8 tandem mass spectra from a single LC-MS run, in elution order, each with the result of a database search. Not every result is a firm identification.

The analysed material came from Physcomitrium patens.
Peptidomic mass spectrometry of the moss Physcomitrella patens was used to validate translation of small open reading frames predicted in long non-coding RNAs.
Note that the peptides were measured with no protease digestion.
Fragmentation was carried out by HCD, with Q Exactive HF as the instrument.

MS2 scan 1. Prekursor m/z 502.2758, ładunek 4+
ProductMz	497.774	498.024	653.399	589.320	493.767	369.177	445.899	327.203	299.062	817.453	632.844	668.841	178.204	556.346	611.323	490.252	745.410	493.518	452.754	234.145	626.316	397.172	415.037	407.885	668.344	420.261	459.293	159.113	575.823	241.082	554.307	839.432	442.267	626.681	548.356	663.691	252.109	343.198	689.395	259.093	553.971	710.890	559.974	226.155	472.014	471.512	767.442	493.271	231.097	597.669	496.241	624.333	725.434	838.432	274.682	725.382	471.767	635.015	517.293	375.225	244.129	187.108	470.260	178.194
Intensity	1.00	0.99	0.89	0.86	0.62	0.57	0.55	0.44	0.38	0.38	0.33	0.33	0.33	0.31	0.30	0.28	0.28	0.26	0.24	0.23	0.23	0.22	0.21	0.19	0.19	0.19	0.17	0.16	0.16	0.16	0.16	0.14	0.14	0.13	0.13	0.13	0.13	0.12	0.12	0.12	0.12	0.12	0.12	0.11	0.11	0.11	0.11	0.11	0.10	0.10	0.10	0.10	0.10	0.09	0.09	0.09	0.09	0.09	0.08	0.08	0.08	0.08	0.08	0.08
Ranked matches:
1. QSIEKGVNFVHNPPPKKS, secure
Modifications: none
Calculated monoisotopic mass: 2005.0745 Da
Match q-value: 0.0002
Stretches of unproven order: E4-K5, G6-V7, F9-V10, P15-K16, K17-S18
Assigned peaks:
226.155  int. PK
234.145  y2+
252.109  int. HN
327.203  y6++
420.261  int. PPPK
442.267  y4-NH3+
452.754  y8++
459.293  y4+
470.260  y17++++
497.774  p-H2O++++
498.024  p-NH3++++
548.356  int. PPPKK
556.346  y5+
559.974  y15+++
575.823  y10++
597.669  y16+++
611.323  b11-H2O++
624.333  y11-NH3++
626.316  b6-NH3+
626.681  y17+++
632.844  y11++
653.399  y6+
668.344  b12-H2O++
668.841  b12-NH3++
710.890  y13++
725.382  b7-NH3+
767.442  y7+
839.432  b8-NH3+

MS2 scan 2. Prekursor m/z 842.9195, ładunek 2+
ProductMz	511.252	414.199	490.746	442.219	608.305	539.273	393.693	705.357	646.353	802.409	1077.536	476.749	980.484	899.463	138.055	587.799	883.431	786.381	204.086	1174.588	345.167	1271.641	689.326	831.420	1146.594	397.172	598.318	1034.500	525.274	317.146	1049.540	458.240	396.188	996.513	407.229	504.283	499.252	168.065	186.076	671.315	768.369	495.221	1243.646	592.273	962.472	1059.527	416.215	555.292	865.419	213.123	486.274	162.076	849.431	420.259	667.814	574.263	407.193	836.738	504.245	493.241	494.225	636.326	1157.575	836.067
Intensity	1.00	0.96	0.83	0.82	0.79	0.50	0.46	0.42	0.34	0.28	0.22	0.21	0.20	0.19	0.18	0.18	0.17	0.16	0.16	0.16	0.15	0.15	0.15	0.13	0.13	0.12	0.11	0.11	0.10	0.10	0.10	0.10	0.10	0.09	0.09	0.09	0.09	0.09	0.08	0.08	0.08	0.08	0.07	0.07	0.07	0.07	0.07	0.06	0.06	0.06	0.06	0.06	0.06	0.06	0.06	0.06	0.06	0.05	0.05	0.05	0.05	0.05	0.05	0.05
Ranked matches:
1. PDQGPPPPPPPPPPPSN, secure
Modifications: none
Calculated monoisotopic mass: 1683.8257 Da
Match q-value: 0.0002
Stretches of unproven order: P1-P5, P15-N17
Assigned peaks:
317.146  y3+
396.188  y4-H2O+
397.172  y4-NH3+
414.199  y4+
486.274  int. PPPPP
493.241  y5-H2O+
494.225  y5-NH3+
495.221  b5+
511.252  y5+
574.263  b6-H2O+
592.273  b6+
608.305  y6+
671.315  b7-H2O+
689.326  b7+
705.357  y7+
768.369  b8-H2O+
786.381  b8+
802.409  y8+
865.419  b9-H2O+
883.431  b9+
899.463  y9+
962.472  b10-H2O+
980.484  b10+
996.513  y10+
1049.540  a11+
1059.527  b11-H2O+
1077.536  b11+
1146.594  a12+
1174.588  b12+
1243.646  a13+
1271.641  b13+

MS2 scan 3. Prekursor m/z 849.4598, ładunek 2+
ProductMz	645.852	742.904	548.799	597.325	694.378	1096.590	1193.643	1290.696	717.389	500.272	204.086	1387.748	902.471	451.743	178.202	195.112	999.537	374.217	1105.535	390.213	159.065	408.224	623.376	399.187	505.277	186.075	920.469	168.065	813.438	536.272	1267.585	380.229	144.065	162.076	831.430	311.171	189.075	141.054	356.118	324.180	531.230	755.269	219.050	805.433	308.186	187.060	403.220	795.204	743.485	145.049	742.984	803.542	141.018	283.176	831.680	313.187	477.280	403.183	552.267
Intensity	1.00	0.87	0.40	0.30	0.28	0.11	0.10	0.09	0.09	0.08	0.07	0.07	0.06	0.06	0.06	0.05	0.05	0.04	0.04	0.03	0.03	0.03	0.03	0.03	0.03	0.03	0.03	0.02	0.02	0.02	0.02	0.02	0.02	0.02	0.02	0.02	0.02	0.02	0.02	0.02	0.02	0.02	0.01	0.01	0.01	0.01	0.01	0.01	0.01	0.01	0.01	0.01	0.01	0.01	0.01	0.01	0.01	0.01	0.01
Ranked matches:
1. VGGPPPPPPPPGAPRPGGP, favoured
2. GGVPPPPPPPPPPRGGPGA, outside chance
Another sequence also explains some of the peaks.
Assigned peaks, taking the likeliest candidate:
195.112  int. PP
283.176  a4+
311.171  b4+
380.229  a5+
390.213  b5-H2O+
403.220  y9++
408.224  b5+
451.743  y10++
477.280  a6+
500.272  y11++
505.277  b6+
548.799  y12++
597.325  y13++
645.852  y14++
694.378  y15++
742.904  y16++
805.433  y9+
999.537  y11+
1096.590  y12+
1193.643  y13+
1290.696  y14+
1387.748  y15+

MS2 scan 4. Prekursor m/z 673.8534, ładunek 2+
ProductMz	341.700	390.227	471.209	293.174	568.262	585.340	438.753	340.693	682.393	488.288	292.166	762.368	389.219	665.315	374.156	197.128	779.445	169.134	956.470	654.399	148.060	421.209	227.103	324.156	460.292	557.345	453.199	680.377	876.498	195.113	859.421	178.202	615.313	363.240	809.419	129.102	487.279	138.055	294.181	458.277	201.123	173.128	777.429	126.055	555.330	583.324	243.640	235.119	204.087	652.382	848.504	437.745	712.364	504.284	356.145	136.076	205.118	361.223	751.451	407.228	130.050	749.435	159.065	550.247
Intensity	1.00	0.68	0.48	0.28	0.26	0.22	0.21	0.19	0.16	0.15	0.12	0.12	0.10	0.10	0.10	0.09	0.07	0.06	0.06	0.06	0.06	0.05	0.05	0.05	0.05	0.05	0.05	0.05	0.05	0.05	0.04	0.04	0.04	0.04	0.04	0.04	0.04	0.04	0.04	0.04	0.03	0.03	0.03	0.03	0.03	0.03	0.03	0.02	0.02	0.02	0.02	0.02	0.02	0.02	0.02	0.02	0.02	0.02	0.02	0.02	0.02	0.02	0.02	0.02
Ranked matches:
1. VPPPPPPPPPPEE, probable
2. PVPPPPPPPPPEE, outside chance
The peaks leave doubt about the order of one residue pair.
Modifications: none
Calculated monoisotopic mass: 1345.6918 Da
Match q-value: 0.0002
Stretches of unproven order: V1-P2, P11-E12
Assigned peaks, taking the likeliest candidate:
130.050  y1-H2O+
148.060  y1+
169.134  a2+
197.128  b2+
292.166  int. PPP
294.181  b3+
324.156  int. PPE
356.145  y3-H2O+
374.156  y3+
389.219  int. PPPP
421.209  int. PPPE
453.199  y4-H2O+
460.292  a5+
471.209  y4+
488.288  b5+
550.247  y5-H2O+
557.345  a6+
568.262  y5+
583.324  int. PPPPPP
585.340  b6+
615.313  int. PPPPPE
654.399  a7+
665.315  y6+
682.393  b7+
751.451  a8+
762.368  y7+
779.445  b8+
848.504  a9+
859.421  y8+
876.498  b9+
956.470  y9+

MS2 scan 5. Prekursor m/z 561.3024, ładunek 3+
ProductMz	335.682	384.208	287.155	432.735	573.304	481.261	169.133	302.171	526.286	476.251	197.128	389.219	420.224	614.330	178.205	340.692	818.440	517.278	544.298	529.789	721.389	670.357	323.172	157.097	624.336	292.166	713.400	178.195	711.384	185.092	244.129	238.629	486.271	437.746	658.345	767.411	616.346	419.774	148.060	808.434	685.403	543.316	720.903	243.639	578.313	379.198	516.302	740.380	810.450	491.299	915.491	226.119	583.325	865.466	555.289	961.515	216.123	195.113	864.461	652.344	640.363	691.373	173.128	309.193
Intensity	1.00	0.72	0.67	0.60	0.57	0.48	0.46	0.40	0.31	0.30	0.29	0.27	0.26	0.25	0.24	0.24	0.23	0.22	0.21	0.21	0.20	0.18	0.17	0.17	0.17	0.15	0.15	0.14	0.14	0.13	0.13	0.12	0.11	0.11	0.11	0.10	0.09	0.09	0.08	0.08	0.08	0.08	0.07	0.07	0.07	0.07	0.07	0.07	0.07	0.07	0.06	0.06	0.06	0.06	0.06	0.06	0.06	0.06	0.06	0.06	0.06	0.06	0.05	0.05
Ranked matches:
1. SPPPPPPPPPPPPQPVS, probable
2. PSPPPPPPPPPPPQPVS, outside chance
The peaks leave doubt about the order of one residue pair.
Modifications: none
Calculated monoisotopic mass: 1680.8875 Da
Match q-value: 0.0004
Stretches of unproven order: S1-P2, P12-Q14, P15-S17
Assigned peaks, taking the likeliest candidate:
157.097  a2+
185.092  b2+
292.166  int. PPP
302.171  y3+
323.172  int. PPQ
379.198  b4+
389.219  int. PPPP
420.224  int. PPPQ
476.251  b5+
486.271  int. PPPPP
517.278  int. PPPPQ
573.304  b6+
583.325  int. PPPPPP
614.330  int. PPPPPQ
616.346  int. PPPQPV
624.336  y6+
652.344  b7-H2O+
670.357  b7+
721.389  y7+
767.411  b8+
818.440  y8+
864.461  b9+
865.466  b9+ isotope
915.491  y9+
961.515  b10+

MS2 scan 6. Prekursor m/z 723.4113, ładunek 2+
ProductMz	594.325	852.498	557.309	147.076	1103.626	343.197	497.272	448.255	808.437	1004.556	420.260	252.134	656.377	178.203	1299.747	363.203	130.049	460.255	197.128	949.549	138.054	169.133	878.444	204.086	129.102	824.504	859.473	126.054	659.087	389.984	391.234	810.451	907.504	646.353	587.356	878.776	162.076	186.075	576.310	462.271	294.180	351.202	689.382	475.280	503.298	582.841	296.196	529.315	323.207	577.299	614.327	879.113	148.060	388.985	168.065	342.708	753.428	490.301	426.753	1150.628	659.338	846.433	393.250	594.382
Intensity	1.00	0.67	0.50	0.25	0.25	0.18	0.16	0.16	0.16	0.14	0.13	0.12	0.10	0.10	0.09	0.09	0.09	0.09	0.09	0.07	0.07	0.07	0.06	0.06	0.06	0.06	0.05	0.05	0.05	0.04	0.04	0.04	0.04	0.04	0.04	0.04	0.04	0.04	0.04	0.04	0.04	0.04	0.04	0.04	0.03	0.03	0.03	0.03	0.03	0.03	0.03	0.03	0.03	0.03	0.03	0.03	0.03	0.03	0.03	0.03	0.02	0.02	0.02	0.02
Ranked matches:
1. VPVPPPPPAPPGPVQ, secure
Modifications: none
Calculated monoisotopic mass: 1444.8078 Da
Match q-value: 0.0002
Stretches of unproven order: V1-P2, P7-A9, P11-G12, P13-V14
Assigned peaks:
130.049  y1-NH3+
147.076  y1+
169.133  a2+
197.128  b2+
252.134  int. PPG
294.180  int. PVP
296.196  b3+
343.197  y3+
351.202  int. PGPV
363.203  int. PPPA
391.234  int. PVPP
393.250  b4+
448.255  int. PPGPV
460.255  int. PPPPA
490.301  b5+
497.272  y5+
557.309  int. PPPPPA
577.299  y6-NH3+
587.356  b6+
594.325  y6+
824.504  a9+
852.498  b9+
859.473  y9+
949.549  b10+
1103.626  b12+
1150.628  y12+
1299.747  b14+

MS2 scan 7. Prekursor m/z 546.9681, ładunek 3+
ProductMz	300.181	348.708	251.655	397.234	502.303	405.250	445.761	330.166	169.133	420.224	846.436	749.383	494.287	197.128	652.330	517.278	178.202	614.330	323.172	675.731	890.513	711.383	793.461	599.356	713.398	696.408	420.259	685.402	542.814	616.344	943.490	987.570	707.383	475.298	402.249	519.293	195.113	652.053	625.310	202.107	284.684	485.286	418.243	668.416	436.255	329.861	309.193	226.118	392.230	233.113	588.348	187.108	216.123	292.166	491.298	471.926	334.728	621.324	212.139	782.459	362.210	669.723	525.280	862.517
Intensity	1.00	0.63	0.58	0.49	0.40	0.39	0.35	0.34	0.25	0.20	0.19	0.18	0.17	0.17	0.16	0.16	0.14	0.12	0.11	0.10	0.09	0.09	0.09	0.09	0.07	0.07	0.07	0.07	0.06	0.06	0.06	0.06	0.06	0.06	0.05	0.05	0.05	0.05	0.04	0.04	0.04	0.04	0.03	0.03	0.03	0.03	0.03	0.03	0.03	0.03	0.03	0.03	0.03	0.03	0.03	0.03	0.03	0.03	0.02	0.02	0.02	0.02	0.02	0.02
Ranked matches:
1. PPPLPPPPPPPPQPVD, secure
Modifications: none
Calculated monoisotopic mass: 1637.8817 Da
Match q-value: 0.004
Stretches of unproven order: P11-Q13, V15-D16
Assigned peaks:
195.113  b2+
233.113  y2+
292.166  b3+
323.172  int. PPQ
330.166  y3+
405.250  b4+
420.224  int. PPPQ
502.303  b5+
517.278  int. PPPPQ
519.293  int. PPQPV
599.356  b6+
614.330  int. PPPPPQ
616.344  int. PPPQPV
652.330  y6+
668.416  a7+
696.408  b7+
749.383  y7+
793.461  b8+
846.436  y8+
862.517  a9+
890.513  b9+
943.490  y9+
987.570  b10+

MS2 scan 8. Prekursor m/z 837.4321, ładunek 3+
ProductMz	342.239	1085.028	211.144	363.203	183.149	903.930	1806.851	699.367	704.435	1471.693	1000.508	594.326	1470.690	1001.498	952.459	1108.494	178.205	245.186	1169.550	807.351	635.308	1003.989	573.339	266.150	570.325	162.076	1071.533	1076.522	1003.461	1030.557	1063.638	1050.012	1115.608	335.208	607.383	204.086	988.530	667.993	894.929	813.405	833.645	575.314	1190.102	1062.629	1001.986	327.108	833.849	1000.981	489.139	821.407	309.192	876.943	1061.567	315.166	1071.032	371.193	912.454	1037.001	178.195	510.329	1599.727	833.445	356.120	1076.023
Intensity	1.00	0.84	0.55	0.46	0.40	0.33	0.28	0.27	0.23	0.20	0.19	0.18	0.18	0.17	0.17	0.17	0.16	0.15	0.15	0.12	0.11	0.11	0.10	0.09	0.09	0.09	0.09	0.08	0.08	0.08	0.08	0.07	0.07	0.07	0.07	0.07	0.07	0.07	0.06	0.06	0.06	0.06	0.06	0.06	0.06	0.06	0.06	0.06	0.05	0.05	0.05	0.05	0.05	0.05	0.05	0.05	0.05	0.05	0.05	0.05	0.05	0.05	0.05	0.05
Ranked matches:
1. AKDVGVEPGFPSKDYTDPPPAPLI, probable
Modifications: none
Calculated monoisotopic mass: 2509.2741 Da
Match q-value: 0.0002
Stretches of unproven order: A1-D3, V4-V6, P8-F10, P11-D17, P20-A21
Assigned peaks:
183.149  int. PL-CO
211.144  int. PL
245.186  y2+
266.150  int. PPA
315.166  b3+
342.239  y3+
363.203  int. PPPA
371.193  int. DVGV
510.329  y5+
570.325  b6+
573.339  int. PPPAPL
607.383  y6+
699.367  b7+
704.435  y7+
894.929  b17-H2O++
903.930  b17++
952.459  b18++
1000.508  b10+
1000.981  b19++
1076.023  b21-H2O++
1076.522  b21-NH3++
1085.028  b21++
1190.102  b23++
1806.851  b17+